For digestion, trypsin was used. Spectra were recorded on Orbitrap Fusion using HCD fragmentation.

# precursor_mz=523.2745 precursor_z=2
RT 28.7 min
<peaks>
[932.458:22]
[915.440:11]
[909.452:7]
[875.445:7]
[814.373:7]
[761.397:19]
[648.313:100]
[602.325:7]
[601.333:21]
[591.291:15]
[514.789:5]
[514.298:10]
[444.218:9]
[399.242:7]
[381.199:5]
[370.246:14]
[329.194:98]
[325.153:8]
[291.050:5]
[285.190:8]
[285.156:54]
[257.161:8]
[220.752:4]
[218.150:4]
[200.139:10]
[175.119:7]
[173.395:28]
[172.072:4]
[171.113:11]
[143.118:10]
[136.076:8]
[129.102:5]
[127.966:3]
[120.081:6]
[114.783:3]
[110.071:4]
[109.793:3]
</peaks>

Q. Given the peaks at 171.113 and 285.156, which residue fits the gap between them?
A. That is a gap of 114.043, so it matches asparagine (N) (residue mass 114.043).

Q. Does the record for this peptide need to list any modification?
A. No.

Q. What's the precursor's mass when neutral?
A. The calculation (m/z − 1.00728) × 2 returns 1044.534 Da.

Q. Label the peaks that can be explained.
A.
m/z 175.12: y1+
m/z 329.19: y3+
m/z 444.22: y4+
m/z 591.29: y5+
m/z 648.31: y6+
m/z 761.40: y7+
m/z 381.20: y7++
m/z 875.45: y8+
m/z 932.46: y9+
m/z 171.11: b2+
m/z 285.16: b3+
m/z 602.33: b6+
m/z 915.44: y9-NH3+
m/z 143.12: a2+
m/z 257.16: a3+
m/z 172.07: int. GN
m/z 120.08: immonium F

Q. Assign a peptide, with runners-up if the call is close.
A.
  LGNLGFDPGR, probability 0.99

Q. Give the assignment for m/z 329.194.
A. The signal at m/z 329.194 is annotated y3+: the last 3 residues (PGR), charge 1+.